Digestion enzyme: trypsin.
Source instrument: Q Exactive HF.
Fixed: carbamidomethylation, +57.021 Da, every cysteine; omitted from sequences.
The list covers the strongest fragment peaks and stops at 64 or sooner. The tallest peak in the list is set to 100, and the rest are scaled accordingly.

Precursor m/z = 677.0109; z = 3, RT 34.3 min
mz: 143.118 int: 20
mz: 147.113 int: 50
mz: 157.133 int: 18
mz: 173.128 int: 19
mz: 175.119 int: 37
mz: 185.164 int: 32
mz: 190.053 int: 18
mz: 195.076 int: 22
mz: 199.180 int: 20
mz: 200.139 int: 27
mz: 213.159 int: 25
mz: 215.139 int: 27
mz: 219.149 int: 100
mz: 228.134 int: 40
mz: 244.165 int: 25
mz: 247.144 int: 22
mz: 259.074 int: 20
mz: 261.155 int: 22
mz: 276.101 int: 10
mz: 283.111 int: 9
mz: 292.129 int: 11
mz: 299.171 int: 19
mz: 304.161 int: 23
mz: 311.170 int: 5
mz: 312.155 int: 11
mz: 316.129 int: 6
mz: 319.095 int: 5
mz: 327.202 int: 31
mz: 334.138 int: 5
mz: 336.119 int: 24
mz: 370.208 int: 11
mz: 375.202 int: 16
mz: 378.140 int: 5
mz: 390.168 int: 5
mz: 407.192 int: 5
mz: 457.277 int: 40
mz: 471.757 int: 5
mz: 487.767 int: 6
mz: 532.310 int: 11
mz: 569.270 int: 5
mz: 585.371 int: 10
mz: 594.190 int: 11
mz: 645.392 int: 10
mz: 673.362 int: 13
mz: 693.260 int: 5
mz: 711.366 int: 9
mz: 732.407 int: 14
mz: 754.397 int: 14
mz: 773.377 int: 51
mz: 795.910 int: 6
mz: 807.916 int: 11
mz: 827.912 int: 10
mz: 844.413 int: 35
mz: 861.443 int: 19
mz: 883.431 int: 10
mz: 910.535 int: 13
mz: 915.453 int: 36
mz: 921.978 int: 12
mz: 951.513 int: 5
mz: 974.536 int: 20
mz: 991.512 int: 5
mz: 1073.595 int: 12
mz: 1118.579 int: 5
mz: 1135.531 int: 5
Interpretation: FVQM[+15.9949]YGDVVLEM[+15.9949]KPVNK
Confidence: 99%
Modifications: oxidation on M4 and oxidation on M12; Formula: C91H145N21O27S2; Residues the ladder does not order: F1-V2, Y5-V8, P14-V15
Interpreted peaks:
147.113	y1+
219.149	a2+
247.144	b2+
261.155	y2+
311.170	internal PVN
336.119	internal YGD
375.202	b3+
390.168	internal LEM[+15.9949]
457.277	y4+
487.767	y8++
585.371	y5+
732.407	y6+
754.397	y13++
795.910	y14-CH4SO++
827.912	y14++
861.443	y7+
883.431	y15-NH3++
910.535	y8-CH4SO+
974.536	y8+
1073.595	y9+